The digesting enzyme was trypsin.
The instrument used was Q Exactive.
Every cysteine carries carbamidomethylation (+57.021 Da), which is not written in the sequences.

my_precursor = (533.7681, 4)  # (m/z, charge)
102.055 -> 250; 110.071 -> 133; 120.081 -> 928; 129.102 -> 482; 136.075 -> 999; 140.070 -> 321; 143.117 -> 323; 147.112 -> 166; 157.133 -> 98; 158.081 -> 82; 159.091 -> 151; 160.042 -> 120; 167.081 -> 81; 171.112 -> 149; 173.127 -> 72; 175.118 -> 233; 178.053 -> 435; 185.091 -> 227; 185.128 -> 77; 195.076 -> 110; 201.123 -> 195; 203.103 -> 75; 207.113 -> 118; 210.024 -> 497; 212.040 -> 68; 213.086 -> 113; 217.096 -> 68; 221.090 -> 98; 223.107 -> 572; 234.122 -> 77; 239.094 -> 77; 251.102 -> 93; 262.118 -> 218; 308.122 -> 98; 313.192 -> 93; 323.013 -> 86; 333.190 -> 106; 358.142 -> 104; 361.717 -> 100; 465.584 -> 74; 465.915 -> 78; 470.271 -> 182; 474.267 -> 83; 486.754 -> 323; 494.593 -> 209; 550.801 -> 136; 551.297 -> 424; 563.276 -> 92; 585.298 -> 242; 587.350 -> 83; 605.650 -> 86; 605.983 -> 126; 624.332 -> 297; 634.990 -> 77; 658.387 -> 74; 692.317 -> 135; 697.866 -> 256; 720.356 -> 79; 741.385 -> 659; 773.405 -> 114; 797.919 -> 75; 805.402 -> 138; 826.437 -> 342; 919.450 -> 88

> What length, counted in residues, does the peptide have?
The peptide has 18 residues.

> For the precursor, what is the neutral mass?
2131.043 Da; that is (m/z − 1.00728) times 4.

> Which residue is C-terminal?
Arginine, symbol R.

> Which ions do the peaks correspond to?
a1 at 102.055 | imm(F) at 120.081 | imm(Y) at 136.075 | internal GL-CO at 143.117 | internal GL at 171.112 | internal LS-CO at 173.127 | y1 at 175.118 | internal LS at 201.123 | a2 at 203.103 | b2-H2O at 213.086 | internal YG at 221.090 | internal SY-CO at 223.107 | internal NF-CO at 234.122 | internal SY at 251.102 | internal NF at 262.118 | internal SYG at 308.122 | y11+++ at 465.584 | y11+++ 13C at 465.915 | y8++ at 486.754 | y12+++ at 494.593 | y9++ at 550.801 | y14+++ at 551.297 | y15+++ at 605.650 | y15+++ 13C at 605.983 | y10++ at 624.332 | y11++ at 697.866 | y12++ at 741.385 | y13++ at 797.919 | y14++ at 826.437

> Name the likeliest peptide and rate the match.
1. ETSYGLSFFKPRPGNFER - high